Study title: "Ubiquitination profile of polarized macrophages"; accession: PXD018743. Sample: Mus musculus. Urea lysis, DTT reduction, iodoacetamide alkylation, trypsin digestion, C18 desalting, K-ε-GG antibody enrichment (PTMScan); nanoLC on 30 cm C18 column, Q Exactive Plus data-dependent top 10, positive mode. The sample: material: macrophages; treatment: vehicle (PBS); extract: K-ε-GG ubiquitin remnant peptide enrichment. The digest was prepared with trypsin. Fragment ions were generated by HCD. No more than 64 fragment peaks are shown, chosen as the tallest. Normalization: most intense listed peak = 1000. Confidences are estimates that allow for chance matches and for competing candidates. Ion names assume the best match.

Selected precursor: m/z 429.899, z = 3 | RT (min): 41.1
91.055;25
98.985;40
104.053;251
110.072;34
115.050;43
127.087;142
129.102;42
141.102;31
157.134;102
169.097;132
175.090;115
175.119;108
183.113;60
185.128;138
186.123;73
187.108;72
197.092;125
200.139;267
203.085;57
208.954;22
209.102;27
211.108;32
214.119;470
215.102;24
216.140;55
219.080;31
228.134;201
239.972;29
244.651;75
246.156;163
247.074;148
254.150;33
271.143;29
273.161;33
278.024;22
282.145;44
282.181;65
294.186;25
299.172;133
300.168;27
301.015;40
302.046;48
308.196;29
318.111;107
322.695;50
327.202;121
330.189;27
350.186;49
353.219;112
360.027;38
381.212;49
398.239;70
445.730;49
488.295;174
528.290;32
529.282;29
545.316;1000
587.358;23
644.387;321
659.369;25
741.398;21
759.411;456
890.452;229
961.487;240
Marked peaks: 545.316 -> y4, 214.119 -> b2, 759.411 -> y6, 644.387 -> y5, 200.139 -> internal NL-CO, 104.053 -> imm M, 961.487 -> y8, 890.452 -> y7, 228.134 -> internal NL, 488.295 -> y3, 246.156 -> y2, 247.074 -> internal MD, 185.128 -> internal LA, 299.172 -> internal NLA, 197.092 -> b2-NH3, 327.202 -> b3, 175.090 -> internal AM-CO, 175.119 -> y1, 318.111 -> internal AMD, 157.134 -> internal LA-CO, 244.651 -> y3(2+), 186.123 -> a2, 187.108 -> internal DV-CO, 398.239 -> b4, 203.085 -> internal AM, 322.695 -> y5(2+), 381.212 -> b4-NH3, 445.730 -> y7(2+), 273.161 -> y4(2+), 528.290 -> y4-NH3, 219.080 -> internal MD-CO, 529.282 -> b5, 300.168 -> internal GK[GG], 215.102 -> internal DV, 741.398 -> y6-H2O
First choice: VNLAMDVGK[GG]AR (prob. 99%)
PTMs: a diglycine remnant of ubiquitin on K9; Molecular formula: C53H94N18O17S; Calculated monoisotopic mass: 1286.6765 Da; Share of listed intensity explained: 81%; Backbone bonds with an ion: 9 of 10; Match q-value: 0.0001; Protein: Pyruvate kinase PKM (Pkm, P52480); Location: 490-500; Organism: Mus musculus; Observed mass: 1286.675 Da